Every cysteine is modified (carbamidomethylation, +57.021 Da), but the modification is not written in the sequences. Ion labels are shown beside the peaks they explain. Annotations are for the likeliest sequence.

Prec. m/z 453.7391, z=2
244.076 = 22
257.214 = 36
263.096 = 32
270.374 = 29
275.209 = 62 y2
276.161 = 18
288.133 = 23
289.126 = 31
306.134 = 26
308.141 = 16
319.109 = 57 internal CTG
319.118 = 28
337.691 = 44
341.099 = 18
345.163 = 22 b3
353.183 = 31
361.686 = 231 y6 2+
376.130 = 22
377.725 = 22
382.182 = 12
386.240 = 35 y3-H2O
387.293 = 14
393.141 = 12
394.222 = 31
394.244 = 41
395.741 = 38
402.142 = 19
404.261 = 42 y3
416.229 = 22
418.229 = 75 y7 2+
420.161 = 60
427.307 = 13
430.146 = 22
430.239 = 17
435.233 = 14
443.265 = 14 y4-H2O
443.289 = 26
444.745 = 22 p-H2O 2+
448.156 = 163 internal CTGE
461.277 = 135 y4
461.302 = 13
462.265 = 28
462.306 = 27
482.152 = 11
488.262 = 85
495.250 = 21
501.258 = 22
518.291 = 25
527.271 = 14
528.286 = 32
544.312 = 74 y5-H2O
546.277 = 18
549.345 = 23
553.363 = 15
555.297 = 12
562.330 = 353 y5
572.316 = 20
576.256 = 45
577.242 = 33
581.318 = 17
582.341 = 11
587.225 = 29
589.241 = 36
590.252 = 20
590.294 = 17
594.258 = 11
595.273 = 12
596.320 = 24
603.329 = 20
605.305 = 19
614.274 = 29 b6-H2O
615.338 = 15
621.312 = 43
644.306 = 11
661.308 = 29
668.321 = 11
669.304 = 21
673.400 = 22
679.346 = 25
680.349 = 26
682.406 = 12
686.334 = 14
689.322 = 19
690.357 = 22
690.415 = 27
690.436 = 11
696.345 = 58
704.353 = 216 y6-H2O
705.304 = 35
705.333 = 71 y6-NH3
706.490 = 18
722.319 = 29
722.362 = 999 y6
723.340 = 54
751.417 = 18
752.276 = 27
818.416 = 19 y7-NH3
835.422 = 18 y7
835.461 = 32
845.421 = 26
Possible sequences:
1) ALCTGEKK [0.99]
Mods: only the fixed ones
Precursor mass error: -0.4 ppm
Share of listed intensity explained: 57%
Observed mass: 905.464 Da
Order taken from the database: none

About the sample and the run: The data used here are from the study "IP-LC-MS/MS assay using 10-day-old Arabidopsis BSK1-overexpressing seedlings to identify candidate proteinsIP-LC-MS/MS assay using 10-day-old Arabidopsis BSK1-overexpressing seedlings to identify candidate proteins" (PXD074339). This one is from Arabidopsis thaliana. Enzyme used for proteolysis: trypsin. The spectra come from timsTOF Pro, and fragmentation was by CID.